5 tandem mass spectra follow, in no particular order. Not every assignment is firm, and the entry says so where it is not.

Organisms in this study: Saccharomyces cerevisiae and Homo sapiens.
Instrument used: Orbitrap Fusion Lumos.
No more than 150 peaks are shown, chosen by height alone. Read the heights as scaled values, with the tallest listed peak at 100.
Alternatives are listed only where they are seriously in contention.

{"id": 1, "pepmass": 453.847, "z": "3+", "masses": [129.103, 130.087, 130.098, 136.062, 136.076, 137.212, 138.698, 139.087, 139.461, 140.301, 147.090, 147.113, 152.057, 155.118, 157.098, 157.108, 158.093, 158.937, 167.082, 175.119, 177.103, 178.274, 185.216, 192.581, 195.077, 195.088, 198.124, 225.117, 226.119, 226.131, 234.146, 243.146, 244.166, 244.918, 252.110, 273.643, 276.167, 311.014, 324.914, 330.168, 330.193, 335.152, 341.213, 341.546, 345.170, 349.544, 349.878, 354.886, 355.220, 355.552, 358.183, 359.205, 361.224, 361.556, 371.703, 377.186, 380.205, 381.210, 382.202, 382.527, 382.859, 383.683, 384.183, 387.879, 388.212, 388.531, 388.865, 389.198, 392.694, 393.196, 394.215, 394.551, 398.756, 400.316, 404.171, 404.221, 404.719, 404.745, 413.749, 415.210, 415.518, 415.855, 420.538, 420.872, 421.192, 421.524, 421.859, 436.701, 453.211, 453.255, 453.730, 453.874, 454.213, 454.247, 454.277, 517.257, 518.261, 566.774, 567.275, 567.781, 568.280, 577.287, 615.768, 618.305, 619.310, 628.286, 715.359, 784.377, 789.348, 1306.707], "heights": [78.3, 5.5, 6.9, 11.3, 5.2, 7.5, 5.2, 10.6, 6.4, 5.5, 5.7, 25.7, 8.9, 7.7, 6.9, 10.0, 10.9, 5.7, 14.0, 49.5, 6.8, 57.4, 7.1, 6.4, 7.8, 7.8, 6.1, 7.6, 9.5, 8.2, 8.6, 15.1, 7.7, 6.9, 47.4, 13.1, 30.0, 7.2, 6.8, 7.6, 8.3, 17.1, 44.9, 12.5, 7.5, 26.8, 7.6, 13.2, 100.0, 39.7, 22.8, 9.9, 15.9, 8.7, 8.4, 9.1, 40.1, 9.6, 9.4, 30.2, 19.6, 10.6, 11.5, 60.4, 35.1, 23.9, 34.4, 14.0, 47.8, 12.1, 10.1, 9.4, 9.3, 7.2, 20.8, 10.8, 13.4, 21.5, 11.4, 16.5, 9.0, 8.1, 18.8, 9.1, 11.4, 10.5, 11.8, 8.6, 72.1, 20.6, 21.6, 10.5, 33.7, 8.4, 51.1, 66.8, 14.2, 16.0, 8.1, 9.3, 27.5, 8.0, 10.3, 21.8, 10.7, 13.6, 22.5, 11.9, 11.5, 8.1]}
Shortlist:
- HNKS[Phospho]PTLS[Phospho]C[Carbamidomethyl]R | 98%
Mods: phosphorylation on S4, phosphorylation on S8 and carbamidomethylation on C9
Formula: C48H84N18O22P2S
Monoisotopic mass: 1358.5204 Da
Order not shown by the fragments: H1-N2, S4-S8
Identified fragments:
157.108  y1-18
158.093  y1-17
175.119  y1
225.117  b4-98^2
252.110  b2
273.643  b5-98^2
335.152  y2
358.183  y6-98^2
380.205  b3
381.210  b3 isotope
404.171  y3-98
421.192  precursor-98^3
421.524  precursor-98^3 isotope
421.859  precursor-98^3 2nd isotope
517.257  y4-98
518.261  y4-98 isotope
618.305  y5-98
619.310  y5-98 isotope
715.359  y6-98

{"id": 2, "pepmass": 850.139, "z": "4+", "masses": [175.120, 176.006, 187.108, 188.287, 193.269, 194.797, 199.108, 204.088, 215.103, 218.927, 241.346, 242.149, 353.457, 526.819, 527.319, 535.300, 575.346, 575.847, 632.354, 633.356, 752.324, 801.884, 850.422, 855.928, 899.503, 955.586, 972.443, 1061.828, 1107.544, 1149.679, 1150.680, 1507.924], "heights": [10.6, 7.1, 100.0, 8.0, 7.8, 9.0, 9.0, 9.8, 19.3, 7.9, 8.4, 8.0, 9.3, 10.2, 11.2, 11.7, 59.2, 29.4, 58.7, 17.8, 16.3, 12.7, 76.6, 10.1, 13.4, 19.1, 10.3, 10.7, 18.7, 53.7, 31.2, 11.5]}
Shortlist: not identified

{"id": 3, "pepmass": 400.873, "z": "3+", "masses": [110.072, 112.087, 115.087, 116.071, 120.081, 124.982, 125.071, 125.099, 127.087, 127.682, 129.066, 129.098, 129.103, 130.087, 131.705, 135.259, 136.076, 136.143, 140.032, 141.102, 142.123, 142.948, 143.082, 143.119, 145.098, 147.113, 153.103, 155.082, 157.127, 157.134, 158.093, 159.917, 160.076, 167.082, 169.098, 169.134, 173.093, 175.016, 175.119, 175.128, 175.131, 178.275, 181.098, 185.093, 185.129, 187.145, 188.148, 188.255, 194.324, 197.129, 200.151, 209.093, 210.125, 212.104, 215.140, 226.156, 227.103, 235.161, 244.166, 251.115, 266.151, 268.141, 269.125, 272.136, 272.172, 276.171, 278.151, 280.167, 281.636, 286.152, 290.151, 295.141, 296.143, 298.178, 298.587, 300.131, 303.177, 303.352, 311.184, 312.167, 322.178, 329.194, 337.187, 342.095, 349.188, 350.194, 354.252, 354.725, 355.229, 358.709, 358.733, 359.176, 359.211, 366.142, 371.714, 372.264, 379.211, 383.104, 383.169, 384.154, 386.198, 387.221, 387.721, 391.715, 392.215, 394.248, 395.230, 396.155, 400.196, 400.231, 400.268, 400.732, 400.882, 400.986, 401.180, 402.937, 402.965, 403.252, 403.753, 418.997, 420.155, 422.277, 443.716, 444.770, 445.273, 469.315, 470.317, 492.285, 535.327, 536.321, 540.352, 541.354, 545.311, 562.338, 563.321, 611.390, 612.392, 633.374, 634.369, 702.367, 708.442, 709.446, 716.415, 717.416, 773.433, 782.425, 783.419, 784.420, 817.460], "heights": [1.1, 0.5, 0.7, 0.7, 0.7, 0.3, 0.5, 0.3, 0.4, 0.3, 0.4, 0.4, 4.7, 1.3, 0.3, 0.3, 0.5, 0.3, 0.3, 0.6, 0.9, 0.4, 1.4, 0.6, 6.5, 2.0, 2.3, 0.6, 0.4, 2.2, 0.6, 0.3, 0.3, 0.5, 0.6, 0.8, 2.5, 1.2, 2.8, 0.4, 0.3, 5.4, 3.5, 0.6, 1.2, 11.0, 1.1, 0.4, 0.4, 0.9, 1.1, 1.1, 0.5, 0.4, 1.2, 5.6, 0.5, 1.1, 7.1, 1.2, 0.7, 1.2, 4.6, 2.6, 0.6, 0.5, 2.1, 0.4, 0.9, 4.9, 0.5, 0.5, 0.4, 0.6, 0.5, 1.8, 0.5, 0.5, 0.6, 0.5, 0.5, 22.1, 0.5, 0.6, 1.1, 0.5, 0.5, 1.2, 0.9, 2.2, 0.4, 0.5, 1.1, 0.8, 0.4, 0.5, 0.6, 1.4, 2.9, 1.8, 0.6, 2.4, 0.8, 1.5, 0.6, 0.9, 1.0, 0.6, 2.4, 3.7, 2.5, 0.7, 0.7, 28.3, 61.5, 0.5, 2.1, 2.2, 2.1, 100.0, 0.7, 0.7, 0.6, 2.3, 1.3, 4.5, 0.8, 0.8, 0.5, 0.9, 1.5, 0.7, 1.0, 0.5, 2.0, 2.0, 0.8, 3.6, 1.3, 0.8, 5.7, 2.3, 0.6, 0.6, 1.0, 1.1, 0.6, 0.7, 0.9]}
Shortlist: unidentified

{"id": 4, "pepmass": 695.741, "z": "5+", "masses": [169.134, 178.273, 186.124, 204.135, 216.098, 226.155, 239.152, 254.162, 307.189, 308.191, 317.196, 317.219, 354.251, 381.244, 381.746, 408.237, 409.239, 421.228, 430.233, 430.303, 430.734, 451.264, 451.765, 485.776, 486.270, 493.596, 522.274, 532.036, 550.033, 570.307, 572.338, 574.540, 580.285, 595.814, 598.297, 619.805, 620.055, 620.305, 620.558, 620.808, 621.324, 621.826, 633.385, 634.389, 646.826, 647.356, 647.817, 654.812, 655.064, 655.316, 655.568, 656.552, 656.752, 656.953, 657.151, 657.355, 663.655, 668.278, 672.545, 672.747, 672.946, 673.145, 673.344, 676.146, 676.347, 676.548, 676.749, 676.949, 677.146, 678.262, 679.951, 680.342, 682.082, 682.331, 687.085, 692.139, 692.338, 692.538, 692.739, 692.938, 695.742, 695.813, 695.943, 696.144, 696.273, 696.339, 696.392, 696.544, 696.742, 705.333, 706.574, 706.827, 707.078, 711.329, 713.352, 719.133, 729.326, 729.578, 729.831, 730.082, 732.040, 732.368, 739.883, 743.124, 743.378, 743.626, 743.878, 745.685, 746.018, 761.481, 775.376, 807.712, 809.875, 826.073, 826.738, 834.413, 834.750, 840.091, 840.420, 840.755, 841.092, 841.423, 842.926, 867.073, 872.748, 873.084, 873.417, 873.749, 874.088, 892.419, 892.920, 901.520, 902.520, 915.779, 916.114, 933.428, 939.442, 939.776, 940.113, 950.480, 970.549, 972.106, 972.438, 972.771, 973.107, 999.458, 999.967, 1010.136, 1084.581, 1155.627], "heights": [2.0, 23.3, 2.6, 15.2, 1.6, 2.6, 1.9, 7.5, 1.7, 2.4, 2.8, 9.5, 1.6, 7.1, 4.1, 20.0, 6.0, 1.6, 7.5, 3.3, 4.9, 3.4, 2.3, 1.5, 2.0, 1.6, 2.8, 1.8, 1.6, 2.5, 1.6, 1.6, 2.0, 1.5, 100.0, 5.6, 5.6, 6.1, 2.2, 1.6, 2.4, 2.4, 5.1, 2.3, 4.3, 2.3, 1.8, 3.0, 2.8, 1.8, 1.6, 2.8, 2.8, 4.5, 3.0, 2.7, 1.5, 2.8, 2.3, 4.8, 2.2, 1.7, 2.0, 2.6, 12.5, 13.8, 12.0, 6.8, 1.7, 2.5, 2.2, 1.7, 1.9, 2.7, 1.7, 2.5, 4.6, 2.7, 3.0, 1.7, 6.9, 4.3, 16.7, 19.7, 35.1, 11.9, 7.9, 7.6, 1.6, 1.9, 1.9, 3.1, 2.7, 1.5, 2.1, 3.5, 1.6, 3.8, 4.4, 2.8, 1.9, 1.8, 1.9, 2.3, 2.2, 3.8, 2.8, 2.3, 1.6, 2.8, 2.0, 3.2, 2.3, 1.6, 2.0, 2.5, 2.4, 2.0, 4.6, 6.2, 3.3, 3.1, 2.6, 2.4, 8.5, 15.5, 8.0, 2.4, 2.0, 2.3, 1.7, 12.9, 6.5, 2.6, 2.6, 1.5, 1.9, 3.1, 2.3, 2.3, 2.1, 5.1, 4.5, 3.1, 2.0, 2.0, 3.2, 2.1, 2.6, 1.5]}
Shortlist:
- RPAT[Phospho]PKKPVGEVHSQFSTGHANS[Phospho]PC[Carbamidomethyl]TIIIGK | 95%
Mods: phosphorylation on T4, phosphorylation on S23 and carbamidomethylation on C25
Formula: C145H238N44O49P2S
Monoisotopic mass: 3473.6680 Da
Order not shown by the fragments: R1-P2, A3-K7, P8-E11, V12-H13, Q15-S23, P24-I27, G30-K31
Identified fragments:
186.124  y2-18
204.135  y2
254.162  b2
307.189  b3-18
317.196  b6-98^2
317.219  y3
354.251  PKK internal
381.244  b7-98^2
381.746  b7-98^2 isotope
408.237  b4-98
409.239  b4-98 isotope
421.228  b7-18^2
430.233  b7^2
430.303  y4
430.734  b7^2 isotope
451.264  y8^2
451.765  y8^2 isotope
485.776  y9-98^2
522.274  b14^3
572.338  b11-98^2
621.324  b11^2
621.826  b11^2 isotope
633.385  b6-98
634.389  b6-98 isotope
676.146  precursor-98^5
692.139  precursor-18^5
692.338  precursor-17^5
692.538  precursor-17^5 isotope
692.739  precursor-17^5 2nd isotope
692.938  precursor-17^5 3rd isotope
695.742  precursor^5
695.943  precursor^5 isotope
696.144  precursor^5 2nd isotope
696.339  precursor^5 3rd isotope
713.352  b6-18
761.481  b7-98
809.875  y15-17^2
842.926  y16-98^2
872.748  y24^3
873.084  y24^3 isotope
873.417  y24^3 2nd isotope
873.749  y24^3 3rd isotope
901.520  y8
902.520  y8 isotope
950.480  y18-98^2
970.549  y9-98
999.458  y18^2
999.967  y18^2 isotope
1084.581  y10-98
1155.627  y11-98

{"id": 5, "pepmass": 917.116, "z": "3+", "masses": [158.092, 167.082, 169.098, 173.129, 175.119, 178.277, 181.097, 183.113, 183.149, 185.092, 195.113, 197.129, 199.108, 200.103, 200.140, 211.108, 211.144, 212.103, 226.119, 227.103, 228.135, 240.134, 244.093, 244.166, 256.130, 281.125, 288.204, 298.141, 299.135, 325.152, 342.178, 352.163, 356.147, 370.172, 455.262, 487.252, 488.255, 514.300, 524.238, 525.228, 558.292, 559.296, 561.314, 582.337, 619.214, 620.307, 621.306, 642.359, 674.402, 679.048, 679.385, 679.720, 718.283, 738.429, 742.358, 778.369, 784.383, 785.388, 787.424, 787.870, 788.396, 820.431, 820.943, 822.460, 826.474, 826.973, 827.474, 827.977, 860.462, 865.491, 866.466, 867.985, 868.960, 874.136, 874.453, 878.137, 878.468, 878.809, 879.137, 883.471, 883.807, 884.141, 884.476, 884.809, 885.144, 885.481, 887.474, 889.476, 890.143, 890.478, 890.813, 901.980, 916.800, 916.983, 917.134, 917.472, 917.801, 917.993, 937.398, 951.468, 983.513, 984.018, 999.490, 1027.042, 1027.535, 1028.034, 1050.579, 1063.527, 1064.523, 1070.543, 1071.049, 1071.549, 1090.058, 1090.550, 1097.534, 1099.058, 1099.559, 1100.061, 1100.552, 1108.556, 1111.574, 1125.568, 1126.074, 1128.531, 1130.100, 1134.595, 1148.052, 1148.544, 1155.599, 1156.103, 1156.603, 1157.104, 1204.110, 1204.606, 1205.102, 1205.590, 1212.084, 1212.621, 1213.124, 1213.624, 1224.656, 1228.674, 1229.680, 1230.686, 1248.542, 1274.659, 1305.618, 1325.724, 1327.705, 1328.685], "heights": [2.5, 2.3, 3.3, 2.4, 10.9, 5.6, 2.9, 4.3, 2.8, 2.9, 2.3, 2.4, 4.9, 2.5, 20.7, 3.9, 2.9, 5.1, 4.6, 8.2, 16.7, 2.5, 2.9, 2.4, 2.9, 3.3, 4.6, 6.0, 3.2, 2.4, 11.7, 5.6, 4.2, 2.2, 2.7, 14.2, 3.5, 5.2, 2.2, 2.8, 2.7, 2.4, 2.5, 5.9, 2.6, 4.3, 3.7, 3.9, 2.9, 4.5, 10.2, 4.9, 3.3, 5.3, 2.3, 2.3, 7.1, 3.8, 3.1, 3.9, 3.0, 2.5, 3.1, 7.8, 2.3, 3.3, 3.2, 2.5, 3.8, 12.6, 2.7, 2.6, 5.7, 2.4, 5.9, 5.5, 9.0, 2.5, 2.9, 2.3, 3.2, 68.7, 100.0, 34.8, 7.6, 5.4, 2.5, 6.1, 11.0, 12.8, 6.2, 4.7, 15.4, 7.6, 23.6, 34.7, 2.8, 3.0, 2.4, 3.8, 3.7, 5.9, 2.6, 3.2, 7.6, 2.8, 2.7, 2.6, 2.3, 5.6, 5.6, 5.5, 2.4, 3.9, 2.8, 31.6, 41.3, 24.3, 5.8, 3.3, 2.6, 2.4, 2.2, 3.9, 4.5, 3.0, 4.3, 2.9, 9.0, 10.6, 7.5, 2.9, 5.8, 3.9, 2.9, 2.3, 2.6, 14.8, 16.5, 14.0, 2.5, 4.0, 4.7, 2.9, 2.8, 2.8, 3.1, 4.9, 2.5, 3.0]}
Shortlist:
- NLNIGSSYAYSRPAALVYS[Phospho]QPEIR | 98%
Mods: phosphorylation on S19
Formula: C119H186N33O40P
Monoisotopic mass: 2748.3272 Da
Order not shown by the fragments: N1-L2, G5-V17, Y18-S19, P21-E22
Identified fragments:
158.092  y1-17
175.119  y1
200.140  a2
211.108  b2-17
228.135  b2
240.134  PAA internal
288.204  y2
325.152  b3-17
342.178  b3
455.262  b4
514.300  y4
642.359  y5
866.466  y15-98^2
889.476  b17^2
901.980  y16-98^2
983.513  y17-98^2
984.018  y17-98^2 isotope
1070.543  y19-98^2
1071.049  y19-98^2 isotope
1071.549  y19-98^2 2nd isotope
1099.058  y20-98^2
1099.559  y20-98^2 isotope
1100.061  y20-98^2 2nd isotope
1100.552  y20-98^2 3rd isotope
1148.052  y20^2
1148.544  y20^2 isotope
1155.599  y21-98^2
1156.103  y21-98^2 isotope
1156.603  y21-98^2 2nd isotope
1157.104  y21-98^2 3rd isotope
1212.621  y22-98^2
1213.124  y22-98^2 isotope
1213.624  y22-98^2 2nd isotope
1228.674  y11-98
1229.680  y11-98 isotope
1230.686  y11-98 2nd isotope
1325.724  y12-98